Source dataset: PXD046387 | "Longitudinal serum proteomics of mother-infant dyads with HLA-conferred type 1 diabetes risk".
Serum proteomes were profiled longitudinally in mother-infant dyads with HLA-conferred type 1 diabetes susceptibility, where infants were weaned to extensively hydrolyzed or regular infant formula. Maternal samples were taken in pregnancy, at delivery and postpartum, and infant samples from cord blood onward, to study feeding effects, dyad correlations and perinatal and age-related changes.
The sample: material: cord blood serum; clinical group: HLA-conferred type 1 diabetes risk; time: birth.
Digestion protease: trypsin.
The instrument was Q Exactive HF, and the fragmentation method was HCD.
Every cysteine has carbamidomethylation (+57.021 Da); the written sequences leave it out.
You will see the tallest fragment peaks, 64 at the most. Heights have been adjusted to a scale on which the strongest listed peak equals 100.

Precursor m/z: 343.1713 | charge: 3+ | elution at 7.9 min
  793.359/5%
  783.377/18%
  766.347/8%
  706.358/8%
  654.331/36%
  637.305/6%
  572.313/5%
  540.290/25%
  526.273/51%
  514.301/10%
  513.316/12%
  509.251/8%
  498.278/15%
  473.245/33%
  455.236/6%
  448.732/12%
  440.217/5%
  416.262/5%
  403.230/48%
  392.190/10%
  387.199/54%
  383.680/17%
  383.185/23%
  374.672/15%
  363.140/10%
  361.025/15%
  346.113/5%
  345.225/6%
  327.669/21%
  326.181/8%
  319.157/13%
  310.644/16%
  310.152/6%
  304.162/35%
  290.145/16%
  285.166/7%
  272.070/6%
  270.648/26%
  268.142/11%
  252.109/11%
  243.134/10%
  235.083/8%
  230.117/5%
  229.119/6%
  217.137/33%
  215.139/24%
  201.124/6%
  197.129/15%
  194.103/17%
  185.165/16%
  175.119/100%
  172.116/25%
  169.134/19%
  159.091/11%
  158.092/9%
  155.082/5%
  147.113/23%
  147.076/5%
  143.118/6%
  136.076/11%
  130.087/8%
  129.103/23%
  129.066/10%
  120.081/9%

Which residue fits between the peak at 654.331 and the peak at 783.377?
The gap equals 129.046 and corresponds to glutamate (E), which has a residue mass of 129.043.

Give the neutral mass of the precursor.
1026.492 Da, the result of (m/z minus 1.00728) times 3.

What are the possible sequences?
1) MLENHVER (0.99)

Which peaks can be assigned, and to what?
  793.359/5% ?
  783.377/18% y(6)
  766.347/8% y(6)-NH3
  706.358/8% ?
  654.331/36% y(5)
  637.305/6% y(5)-NH3
  572.313/5% ?
  540.290/25% y(4)
  526.273/51% ?
  514.301/10% ?
  513.316/12% ?
  509.251/8% ?
  498.278/15% ?
  473.245/33% ?
  455.236/6% ?
  448.732/12% y(7)^2
  440.217/5% y(7)-NH3^2
  416.262/5% ?
  403.230/48% y(3)
  392.190/10% y(6)^2
  387.199/54% ?
  383.680/17% y(6)-NH3^2
  383.185/23% y(6)-H2O^2
  374.672/15% ?
  363.140/10% ?
  361.025/15% ?
  346.113/5% ?
  345.225/6% ?
  327.669/21% y(5)^2
  326.181/8% ?
  319.157/13% y(5)-NH3^2
  310.644/16% ?
  310.152/6% ?
  304.162/35% y(2)
  290.145/16% ?
  285.166/7% ?
  272.070/6% ?
  270.648/26% y(4)^2
  268.142/11% ?
  252.109/11% internal NH
  243.134/10% internal LE
  235.083/8% ?
  230.117/5% ?
  229.119/6% internal VE
  217.137/33% a(2)
  215.139/24% internal LE-CO
  201.124/6% internal VE-CO
  197.129/15% ?
  194.103/17% ?
  185.165/16% ?
  175.119/100% y(1)
  172.116/25% ?
  169.134/19% ?
  159.091/11% ?
  158.092/9% y(1)-NH3
  155.082/5% ?
  147.113/23% ?
  147.076/5% ?
  143.118/6% ?
  136.076/11% ?
  130.087/8% ?
  129.103/23% ?
  129.066/10% ?
  120.081/9% ?

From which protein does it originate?
Inter-alpha-trypsin inhibitor heavy chain H1 (ITIH1, P19827), residues 557 to 564.

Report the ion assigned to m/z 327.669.
The peak at m/z 327.669 is y(5)^2: the last 5 residues (NHVER), charge 2+.